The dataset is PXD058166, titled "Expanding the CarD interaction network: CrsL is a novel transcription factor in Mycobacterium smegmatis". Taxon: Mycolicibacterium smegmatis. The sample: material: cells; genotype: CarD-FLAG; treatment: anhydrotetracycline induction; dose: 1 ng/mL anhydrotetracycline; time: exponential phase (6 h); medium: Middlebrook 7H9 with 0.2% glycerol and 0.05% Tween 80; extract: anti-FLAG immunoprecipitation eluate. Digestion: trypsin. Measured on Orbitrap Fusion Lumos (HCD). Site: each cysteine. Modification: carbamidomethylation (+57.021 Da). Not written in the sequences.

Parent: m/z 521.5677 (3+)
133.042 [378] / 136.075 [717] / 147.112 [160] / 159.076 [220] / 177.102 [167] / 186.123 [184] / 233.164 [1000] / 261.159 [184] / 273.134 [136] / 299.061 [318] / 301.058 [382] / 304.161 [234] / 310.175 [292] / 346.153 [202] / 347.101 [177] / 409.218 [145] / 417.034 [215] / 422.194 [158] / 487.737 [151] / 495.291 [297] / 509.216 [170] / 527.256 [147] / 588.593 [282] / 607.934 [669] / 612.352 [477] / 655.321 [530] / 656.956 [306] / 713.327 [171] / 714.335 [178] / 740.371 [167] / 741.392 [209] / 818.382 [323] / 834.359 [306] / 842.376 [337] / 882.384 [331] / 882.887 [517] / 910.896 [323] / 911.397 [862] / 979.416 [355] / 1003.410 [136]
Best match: DACLEYALAHDER (highly likely, 90%)
PTMs: only the fixed ones; Precursor error: -1.2 ppm; Bond coverage: 4 of 12; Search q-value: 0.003; Protein: Transcriptional regulator WhiB2 (whiB2, A0QTG3); Protein positions: 97-109; Species: Mycolicibacterium smegmatis; Precursor neutral mass: 1561.681 Da
Explained peaks: 133.042: C(cam) immonium; 136.075: Y immonium; 159.076: a2+; 304.161: y2+; 347.101: b3+; 487.737: y8++; 740.371: y6+